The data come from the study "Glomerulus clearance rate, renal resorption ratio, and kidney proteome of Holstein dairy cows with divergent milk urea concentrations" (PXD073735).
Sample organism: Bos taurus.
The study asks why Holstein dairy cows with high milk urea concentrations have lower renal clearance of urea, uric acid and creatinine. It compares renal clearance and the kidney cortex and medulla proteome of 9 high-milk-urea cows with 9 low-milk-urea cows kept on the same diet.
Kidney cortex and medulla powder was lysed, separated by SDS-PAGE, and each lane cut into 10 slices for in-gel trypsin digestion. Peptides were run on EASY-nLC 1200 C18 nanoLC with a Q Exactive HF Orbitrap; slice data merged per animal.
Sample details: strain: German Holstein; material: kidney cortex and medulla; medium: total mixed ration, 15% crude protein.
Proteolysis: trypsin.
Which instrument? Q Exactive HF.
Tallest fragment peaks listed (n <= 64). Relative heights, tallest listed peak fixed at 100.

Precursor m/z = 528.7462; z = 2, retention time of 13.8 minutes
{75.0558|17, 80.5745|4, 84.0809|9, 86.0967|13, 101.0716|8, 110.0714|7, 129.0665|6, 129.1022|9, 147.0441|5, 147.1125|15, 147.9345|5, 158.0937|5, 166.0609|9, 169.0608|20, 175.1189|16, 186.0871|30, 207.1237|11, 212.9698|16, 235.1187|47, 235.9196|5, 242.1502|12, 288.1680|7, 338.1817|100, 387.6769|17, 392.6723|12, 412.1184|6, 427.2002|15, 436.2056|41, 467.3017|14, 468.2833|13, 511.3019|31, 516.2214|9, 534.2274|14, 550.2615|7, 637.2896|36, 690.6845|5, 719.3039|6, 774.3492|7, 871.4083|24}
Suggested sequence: GQPHSPDYR 0.99
PTMs: none
Precursor error: -0.6 ppm
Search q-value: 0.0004
From protein: inorganic diphosphatase (PPA2, A0A3Q1LXA8)
Position in protein: 49-57
Neutral mass: 1055.478 Da
Peaks accounted for: 338.18 y2; 235.12 internal-PH; 436.21 y7(2+); 637.29 y5; 186.09 b2; 871.41 y7; 169.06 b2-17; 387.68 y6(2+); 175.12 y1; 427.20 y7-18(2+); 534.23 internal-PHSPD; 207.12 internal-PH-28; 101.07 immonium Q; 110.07 immonium H; 774.35 y6; 550.26 y4; 719.30 b7; 158.09 a2